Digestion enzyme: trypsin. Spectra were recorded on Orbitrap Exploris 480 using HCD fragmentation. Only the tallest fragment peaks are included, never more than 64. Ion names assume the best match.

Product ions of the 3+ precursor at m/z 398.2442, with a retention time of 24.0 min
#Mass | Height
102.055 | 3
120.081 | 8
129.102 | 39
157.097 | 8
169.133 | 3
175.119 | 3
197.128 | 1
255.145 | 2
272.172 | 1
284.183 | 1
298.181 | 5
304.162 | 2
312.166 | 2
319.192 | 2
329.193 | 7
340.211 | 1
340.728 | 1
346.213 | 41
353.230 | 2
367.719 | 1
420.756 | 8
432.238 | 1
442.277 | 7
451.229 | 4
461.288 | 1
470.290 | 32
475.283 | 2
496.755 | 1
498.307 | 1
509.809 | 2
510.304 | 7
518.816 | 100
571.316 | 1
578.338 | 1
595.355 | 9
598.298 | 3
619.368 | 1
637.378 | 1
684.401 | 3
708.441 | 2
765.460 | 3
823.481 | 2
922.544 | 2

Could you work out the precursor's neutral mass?
With 1.00728 as the proton mass, (m/z − 1.00728) × 3 = 1191.711 Da.

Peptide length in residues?
11 amino acid residues.

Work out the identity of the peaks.
  518.82 y9 2+
  346.21 y9 3+
  129.10 a2
  470.29 y8 2+
  595.36 int(PVRLE)
  420.76 y7 2+
  157.10 b2
  329.19 y3
  442.28 y4
  510.30 y9-NH3 2+
  169.13 int(VP-CO)
  175.12 y1
  684.40 y6
  102.06 imm. E
  823.48 y7-NH3
  353.23 int(PVR)
  312.17 y3-NH3
  255.15 y2-NH3
  509.81 b10 2+
  922.54 y8-NH3
  708.44 int(PVRLEI)
  197.13 int(VP)
  272.17 y2
  571.32 y5

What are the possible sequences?
GVPVRLEIGPR - 99%